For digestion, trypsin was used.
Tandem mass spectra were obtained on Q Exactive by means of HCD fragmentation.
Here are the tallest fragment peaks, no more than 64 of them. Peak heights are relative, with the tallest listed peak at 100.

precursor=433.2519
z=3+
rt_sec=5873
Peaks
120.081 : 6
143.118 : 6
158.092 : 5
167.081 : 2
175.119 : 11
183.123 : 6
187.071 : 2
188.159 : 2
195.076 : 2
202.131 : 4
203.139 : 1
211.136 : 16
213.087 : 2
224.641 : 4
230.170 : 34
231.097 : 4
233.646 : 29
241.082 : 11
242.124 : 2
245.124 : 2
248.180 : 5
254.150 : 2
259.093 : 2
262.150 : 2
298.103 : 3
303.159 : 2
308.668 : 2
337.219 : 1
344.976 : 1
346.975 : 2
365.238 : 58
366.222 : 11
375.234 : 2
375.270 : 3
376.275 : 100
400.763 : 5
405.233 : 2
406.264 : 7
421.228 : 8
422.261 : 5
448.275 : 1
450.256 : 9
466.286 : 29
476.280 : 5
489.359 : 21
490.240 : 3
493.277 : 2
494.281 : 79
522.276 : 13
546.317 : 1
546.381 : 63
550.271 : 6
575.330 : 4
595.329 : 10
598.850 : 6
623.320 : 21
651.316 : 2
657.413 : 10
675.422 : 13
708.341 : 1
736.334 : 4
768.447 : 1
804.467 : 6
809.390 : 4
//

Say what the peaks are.
| m/z | ion |
|---|---|
| 187.071 | internal-EG |
| 230.170 | tag ion |
| 231.097 | internal-EE-CO |
| 241.082 | internal-EE-H2O |
| 259.093 | internal-EE |
| 376.275 | y1 |
| 466.286 | a2 |
| 489.359 | y2 |
| 494.281 | b2 |
| 546.381 | y3 |
| 595.329 | a3 |
| 623.320 | b3 |
| 657.413 | y4-H2O |
| 675.422 | y4 |
| 804.467 | y5 |
| 809.390 | b5 |

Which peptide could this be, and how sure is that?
{"(tmt)-TYEEGLK(tmt)": 0.98}

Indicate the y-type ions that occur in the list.
y1, y2, y3, y4 and y5.

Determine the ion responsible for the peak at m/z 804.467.
That peak, m/z 804.467, is y5: the last 5 residues (EEGLK), charge 1+.

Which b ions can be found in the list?
b2, b3 and b5.